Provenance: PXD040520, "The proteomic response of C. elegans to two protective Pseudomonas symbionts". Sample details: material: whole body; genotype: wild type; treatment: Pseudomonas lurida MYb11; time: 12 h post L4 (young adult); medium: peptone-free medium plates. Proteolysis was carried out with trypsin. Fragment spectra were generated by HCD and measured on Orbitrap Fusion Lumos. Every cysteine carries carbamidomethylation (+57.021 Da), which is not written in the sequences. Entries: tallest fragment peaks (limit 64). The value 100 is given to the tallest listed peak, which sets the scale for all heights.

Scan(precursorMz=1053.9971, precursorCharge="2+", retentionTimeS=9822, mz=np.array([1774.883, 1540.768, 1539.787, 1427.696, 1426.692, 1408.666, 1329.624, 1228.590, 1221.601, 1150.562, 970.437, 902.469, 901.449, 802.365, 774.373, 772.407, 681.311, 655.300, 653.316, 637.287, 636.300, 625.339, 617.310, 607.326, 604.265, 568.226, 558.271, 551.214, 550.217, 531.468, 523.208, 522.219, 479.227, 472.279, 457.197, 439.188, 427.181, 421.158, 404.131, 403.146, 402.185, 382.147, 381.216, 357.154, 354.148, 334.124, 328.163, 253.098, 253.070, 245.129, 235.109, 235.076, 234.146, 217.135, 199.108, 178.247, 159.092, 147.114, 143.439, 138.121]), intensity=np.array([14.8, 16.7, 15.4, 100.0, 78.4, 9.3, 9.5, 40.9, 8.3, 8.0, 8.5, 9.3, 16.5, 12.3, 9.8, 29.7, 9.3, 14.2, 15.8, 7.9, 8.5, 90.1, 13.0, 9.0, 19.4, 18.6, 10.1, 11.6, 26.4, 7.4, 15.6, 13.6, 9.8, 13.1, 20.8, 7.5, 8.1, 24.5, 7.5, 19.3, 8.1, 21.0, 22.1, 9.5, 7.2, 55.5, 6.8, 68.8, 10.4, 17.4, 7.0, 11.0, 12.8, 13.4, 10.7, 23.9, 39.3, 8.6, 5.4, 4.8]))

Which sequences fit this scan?
WM(ox)SFLPTPTEEFPFFSK, 0.98

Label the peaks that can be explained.
y1 (147.114), Imm-W (159.092), PT internal (199.108), FP-CO internal (217.135), y2 (234.146), M(ox)S internal (235.076), SF internal (235.109), FP internal (245.129), b2 (334.124), y3 (381.216), M(ox)SF internal (382.147), b3-H2O (403.146), b3 (421.158), PTEE internal (457.197), b4-H2O (550.217), b4 (568.226), PTEEF internal (604.265), y5-H2O (607.326), b5-CH4SO (617.310), y5 (625.339), a5 (653.316), PTPTEE internal (655.300), b5 (681.311), y6 (772.407), y7 (901.449), y10 (1228.590), y12 (1426.692), y12 isotope (1427.696), y13 (1539.787)

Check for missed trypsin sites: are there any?
None present.

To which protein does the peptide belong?
Acetyl-CoA carboxylase (pod-2, H2L0M0), residues 1764 to 1780.

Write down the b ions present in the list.
b2, b3, b4 and b5.